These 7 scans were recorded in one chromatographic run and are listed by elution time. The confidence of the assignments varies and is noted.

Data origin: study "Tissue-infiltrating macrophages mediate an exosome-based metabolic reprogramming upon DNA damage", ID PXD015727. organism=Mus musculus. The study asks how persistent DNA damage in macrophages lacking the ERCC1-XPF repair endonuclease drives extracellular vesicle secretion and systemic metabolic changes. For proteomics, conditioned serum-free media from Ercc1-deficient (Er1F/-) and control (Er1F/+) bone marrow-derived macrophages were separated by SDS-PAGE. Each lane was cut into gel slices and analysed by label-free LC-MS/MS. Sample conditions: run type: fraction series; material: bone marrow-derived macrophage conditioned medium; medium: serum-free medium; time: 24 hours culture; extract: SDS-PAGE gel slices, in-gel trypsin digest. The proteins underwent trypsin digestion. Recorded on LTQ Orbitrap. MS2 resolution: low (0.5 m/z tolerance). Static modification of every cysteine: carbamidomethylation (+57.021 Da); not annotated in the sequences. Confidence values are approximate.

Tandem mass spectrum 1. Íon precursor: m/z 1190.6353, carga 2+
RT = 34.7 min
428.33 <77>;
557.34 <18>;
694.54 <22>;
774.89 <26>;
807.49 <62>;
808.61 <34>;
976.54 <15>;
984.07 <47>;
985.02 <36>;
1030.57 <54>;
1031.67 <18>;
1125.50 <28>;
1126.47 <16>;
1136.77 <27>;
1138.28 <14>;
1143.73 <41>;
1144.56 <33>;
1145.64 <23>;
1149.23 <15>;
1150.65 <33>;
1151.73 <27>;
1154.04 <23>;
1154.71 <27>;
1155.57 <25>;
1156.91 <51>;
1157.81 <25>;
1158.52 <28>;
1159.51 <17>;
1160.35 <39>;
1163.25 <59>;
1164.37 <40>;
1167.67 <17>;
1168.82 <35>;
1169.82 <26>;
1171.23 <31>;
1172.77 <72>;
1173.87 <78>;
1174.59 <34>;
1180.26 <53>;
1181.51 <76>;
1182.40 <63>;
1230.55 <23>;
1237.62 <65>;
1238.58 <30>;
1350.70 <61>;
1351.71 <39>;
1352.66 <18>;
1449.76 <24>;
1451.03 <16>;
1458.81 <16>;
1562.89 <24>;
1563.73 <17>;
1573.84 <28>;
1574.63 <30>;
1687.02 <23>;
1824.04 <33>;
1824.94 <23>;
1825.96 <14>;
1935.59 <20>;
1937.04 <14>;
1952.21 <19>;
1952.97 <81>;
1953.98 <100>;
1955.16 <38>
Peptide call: VKADFKELVLSNNDLHEPGVR
Assignment confidence: 99%
PTMs: none
Formula: C105H170N30O33
Protein: Ribonuclease inhibitor (Rnh1, Q91VI7)
Protein positions: 163-183
Measured neutral mass: 2379.256 Da
Assignments: 428.33 y4, 557.34 y5, 694.54 y6, 807.49 y7, 808.61 y7 isotope, 984.07 y17^2, 1030.57 b9, 1031.67 b9 isotope, 1143.73 b10, 1144.56 b10 isotope, 1150.65 y10, 1151.73 y10 isotope, 1181.51 parent-18^2, 1237.62 y11, 1238.58 y11 isotope, 1350.70 y12, 1351.71 y12 isotope, 1449.76 y13, 1458.81 b13, 1562.89 y14, 1563.73 y14 isotope, 1573.84 b14, 1687.02 b15, 1824.04 b16, 1824.94 b16 isotope, 1952.97 b17, 1953.98 b17 isotope

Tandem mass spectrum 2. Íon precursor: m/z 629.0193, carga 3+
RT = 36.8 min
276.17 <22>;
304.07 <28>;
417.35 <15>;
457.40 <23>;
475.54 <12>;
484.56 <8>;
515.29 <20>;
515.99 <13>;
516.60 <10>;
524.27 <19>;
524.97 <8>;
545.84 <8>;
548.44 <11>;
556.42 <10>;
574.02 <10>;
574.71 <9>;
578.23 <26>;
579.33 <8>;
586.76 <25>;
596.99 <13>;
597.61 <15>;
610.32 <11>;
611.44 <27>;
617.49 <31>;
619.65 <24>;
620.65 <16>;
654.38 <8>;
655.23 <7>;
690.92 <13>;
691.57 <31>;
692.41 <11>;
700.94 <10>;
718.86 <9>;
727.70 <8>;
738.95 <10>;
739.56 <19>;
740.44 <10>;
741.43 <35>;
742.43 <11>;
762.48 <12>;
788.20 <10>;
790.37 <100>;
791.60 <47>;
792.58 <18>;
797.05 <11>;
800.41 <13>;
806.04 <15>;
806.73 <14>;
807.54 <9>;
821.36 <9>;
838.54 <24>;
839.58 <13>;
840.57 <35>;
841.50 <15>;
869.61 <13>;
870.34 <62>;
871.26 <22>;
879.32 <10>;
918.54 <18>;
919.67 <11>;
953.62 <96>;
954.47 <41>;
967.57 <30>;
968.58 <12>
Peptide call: TFFPLALKKHGPICQK
Assignment confidence: 75%
Measured neutral mass: 1884.036 Da
Assignments: 484.56 y8^2 or b13^3, 548.44 y9^2 or y4, 790.37 b7, 806.04 b14^2, 821.36 y7-18, 870.34 b15^2, 918.54 b8, 919.67 b8 isotope, 967.57 y8, 968.58 y8 isotope

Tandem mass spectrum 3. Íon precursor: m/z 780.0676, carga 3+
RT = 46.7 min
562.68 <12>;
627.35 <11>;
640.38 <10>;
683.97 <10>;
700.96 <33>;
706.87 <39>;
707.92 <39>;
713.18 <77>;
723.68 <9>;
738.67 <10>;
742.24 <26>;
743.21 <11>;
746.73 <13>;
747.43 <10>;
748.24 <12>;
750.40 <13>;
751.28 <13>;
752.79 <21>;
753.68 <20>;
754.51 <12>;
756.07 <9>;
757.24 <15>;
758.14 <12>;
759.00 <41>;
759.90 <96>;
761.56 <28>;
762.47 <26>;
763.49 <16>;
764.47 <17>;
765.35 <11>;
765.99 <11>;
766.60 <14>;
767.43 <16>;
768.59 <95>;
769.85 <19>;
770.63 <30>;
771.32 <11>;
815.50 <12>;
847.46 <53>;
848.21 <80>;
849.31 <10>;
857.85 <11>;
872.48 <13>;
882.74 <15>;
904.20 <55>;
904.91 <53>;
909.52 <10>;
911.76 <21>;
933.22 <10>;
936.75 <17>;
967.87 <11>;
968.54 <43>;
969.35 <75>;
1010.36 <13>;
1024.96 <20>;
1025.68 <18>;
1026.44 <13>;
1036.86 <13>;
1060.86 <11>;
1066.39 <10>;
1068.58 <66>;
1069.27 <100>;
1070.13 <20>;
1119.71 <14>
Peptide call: TTSLELFM[Oxidation]YLNEVAGKHGVGR
Assignment confidence: 90%
PTMs: oxidation on M8
Formula: C103H164N28O32S
Protein: Argininosuccinate synthase (Ass1, P16460)
Protein positions: 245-265
Measured neutral mass: 2337.181 Da
Assignments: 627.35 b6-18, 770.63 b13-18^2, 847.46 y15^2, 904.20 y16^2, 968.54 y17^2, 1024.96 y18^2, 1068.58 y19^2

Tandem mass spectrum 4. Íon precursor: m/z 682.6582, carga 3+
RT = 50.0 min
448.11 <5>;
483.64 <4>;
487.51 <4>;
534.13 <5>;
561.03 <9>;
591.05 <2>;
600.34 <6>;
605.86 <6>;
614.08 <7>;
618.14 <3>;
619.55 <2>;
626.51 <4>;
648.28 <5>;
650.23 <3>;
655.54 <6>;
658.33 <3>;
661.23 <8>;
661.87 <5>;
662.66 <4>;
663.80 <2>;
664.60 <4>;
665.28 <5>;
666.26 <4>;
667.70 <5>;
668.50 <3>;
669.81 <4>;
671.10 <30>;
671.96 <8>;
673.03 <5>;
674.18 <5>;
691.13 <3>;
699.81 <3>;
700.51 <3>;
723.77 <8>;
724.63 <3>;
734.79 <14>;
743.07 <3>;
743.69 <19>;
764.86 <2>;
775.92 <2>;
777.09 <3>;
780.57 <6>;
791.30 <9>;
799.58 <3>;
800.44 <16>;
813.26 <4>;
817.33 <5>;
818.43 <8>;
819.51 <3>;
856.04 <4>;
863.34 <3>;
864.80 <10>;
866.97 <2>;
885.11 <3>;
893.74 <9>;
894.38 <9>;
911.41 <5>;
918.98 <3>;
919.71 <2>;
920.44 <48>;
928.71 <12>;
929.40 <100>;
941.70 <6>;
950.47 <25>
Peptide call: EGVYEGACLSDETHIPIR
Assignment confidence: 90%
PTMs: only the fixed ones
Formula: C87H136N24O31S
Protein: Oxygen-regulated protein 1 (Rp1, P56716)
Protein positions: 1291-1308
Measured neutral mass: 2044.953 Da
Assignments: 671.10 y11^2, 734.79 y13^2

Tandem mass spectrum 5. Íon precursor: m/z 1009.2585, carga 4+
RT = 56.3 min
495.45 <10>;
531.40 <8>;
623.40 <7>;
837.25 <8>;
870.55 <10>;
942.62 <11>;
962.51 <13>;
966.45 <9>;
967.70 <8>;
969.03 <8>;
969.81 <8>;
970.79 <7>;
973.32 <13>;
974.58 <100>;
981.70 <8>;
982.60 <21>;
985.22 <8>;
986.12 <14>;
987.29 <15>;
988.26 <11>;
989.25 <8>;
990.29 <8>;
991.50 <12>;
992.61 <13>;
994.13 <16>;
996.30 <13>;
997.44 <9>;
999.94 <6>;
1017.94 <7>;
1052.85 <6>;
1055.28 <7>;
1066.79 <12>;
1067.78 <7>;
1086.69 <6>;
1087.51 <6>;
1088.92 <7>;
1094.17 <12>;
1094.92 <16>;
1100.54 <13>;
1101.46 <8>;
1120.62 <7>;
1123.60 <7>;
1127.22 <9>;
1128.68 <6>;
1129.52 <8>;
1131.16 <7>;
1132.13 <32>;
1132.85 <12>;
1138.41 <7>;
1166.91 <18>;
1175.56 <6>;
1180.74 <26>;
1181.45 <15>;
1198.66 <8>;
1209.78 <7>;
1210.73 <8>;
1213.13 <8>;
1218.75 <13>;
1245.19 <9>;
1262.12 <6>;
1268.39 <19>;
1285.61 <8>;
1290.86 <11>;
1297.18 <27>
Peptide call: FHGILDQGEGVLIIFDEPPVDKTYEAALETIQNM[Oxidation]SK
Assignment confidence: 90%
PTMs: oxidation on M34
Formula: C181H281N43O59S
Protein: 26S proteasome non-ATPase regulatory subunit 11 (Psmd11, Q8BG32)
Protein positions: 374-409
Measured neutral mass: 4033.005 Da
Assignments: 495.45 y4, 623.40 y5, 837.25 y7, 942.62 b17^2, 966.45 y8, 986.12 b27^3, 991.50 b18^2, 1100.54 b30^3, 1180.74 b32^3, 1210.73 b22^2, 1218.75 b33^3

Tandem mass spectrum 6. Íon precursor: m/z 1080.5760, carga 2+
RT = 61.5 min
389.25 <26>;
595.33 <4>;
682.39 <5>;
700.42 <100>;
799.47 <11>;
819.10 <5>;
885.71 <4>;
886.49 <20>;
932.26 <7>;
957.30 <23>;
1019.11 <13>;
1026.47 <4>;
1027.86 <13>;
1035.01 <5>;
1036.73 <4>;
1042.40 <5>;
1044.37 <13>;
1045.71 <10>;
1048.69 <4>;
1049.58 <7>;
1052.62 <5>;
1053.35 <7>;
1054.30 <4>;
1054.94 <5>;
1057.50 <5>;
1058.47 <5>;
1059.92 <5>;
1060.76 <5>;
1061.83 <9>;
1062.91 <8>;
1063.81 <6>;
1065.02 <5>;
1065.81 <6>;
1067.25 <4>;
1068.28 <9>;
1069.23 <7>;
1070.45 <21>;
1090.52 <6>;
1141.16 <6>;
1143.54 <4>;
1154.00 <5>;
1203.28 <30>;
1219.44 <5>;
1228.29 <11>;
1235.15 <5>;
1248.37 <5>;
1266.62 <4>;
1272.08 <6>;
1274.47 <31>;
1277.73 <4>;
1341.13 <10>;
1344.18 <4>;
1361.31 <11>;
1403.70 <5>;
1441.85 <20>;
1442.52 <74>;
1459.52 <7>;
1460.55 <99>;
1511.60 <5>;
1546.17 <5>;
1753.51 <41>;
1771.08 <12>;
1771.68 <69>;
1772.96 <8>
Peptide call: GVDIYTGLLSALASVPTLPGES
Assignment confidence: 90%
PTMs: none
Formula: C97H158N22O33
Protein: Aminoacylase-1 (Acy1, Q99JW2)
Protein positions: 387-408
Measured neutral mass: 2159.137 Da
Assignments: 700.42 y7, 799.47 y8, 819.10 b8, 886.49 y9, 932.26 b9, 957.30 y10, 1019.11 b10, 1070.45 y11, 1090.52 b11, 1203.28 b12, 1228.29 y13, 1274.47 b13, 1361.31 b14, 1442.52 b15-18, 1460.55 b15, 1511.60 y16, 1771.68 b18

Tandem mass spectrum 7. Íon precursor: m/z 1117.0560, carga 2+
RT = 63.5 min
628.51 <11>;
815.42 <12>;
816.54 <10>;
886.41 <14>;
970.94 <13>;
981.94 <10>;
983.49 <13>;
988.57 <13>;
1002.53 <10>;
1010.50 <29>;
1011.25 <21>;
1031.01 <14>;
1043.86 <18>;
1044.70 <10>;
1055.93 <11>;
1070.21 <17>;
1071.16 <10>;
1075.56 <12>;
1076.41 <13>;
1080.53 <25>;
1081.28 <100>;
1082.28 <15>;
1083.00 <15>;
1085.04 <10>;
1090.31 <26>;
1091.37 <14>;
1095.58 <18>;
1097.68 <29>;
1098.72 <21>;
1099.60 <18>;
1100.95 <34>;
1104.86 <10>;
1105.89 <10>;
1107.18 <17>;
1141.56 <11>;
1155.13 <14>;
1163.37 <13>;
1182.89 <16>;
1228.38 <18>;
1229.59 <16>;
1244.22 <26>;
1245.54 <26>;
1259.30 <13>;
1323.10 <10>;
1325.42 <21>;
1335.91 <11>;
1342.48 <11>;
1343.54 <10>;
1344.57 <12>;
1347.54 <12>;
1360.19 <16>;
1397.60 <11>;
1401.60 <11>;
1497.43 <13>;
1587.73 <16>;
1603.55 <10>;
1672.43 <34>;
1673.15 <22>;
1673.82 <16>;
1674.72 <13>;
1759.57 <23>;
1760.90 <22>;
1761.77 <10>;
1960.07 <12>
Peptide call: NVFLSPMSISSALAM[Oxidation]VFM[Oxidation]GAK
Assignment confidence: 65%
Alternatives: NVFLSPM[Oxidation]SISSALAM[Oxidation]VFMGAK (confidence 20%); NVFLSPM[Oxidation]SISSALAMVFM[Oxidation]GAK (confidence 5%)
The site of the modification is ambiguous.
Measured neutral mass: 2232.097 Da
Assignments (top candidate): 1010.50 y19^2, 1070.21 y10, 1071.16 y10 isotope, 1076.41 b10, 1163.37 b11, 1244.22 y12, 1347.54 b13, 1672.43 y16, 1759.57 y17